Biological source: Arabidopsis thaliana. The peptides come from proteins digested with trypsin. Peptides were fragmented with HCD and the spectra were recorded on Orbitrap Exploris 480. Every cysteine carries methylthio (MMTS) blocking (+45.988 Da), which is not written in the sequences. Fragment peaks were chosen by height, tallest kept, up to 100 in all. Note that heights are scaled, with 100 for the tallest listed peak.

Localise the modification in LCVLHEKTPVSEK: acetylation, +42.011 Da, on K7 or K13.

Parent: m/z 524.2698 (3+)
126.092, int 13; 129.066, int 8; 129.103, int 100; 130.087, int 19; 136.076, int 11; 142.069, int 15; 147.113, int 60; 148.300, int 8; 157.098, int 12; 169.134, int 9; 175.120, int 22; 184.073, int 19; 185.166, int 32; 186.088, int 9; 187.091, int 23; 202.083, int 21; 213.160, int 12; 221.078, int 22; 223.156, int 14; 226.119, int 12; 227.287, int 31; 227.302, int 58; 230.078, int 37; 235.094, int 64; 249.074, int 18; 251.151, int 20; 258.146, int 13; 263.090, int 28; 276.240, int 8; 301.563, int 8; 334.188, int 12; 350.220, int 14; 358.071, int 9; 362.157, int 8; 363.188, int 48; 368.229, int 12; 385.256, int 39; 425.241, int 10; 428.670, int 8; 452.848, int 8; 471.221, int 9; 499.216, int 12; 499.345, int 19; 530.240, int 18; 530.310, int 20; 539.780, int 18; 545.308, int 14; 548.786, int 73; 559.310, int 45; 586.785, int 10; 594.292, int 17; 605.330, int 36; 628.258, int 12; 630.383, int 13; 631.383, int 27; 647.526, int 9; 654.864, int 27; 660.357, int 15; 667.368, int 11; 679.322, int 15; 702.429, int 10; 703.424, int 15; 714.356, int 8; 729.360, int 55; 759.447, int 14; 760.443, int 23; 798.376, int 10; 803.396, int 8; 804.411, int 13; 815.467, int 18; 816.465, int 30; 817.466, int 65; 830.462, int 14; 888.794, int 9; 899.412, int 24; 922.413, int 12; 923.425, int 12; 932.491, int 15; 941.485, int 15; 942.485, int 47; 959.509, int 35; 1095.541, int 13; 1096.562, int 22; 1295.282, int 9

Placement on K7 fits y1 at 147.113, y3 at 363.188 and y5 at 559.310; placement on K13 does not. The modification is placed on K7, which gives LCVLHEK[+42.0106]TPVSEK.

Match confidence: probable
Assigned peaks: 129.103 -> y1-H2O; 548.786 -> y9 2+; 235.094 -> a2; 147.113 -> y1; 729.360 -> y12 2+; 363.188 -> y3; 942.485 -> y8-NH3; 559.310 -> y5; 605.330 -> y10 2+; 959.509 -> y8; 263.090 -> b2; 654.864 -> y11 2+; 1096.562 -> y9; 130.087 -> y1-NH3; 539.780 -> y9-H2O 2+; 594.292 -> b5-H2O; 660.357 -> y6; 941.485 -> y8-H2O; 830.462 -> y7; 350.220 -> VLH internal; 258.146 -> y2-H2O; 126.092 -> immonium K(ac)-NH3; 499.216 -> CVLH internal; 362.157 -> b3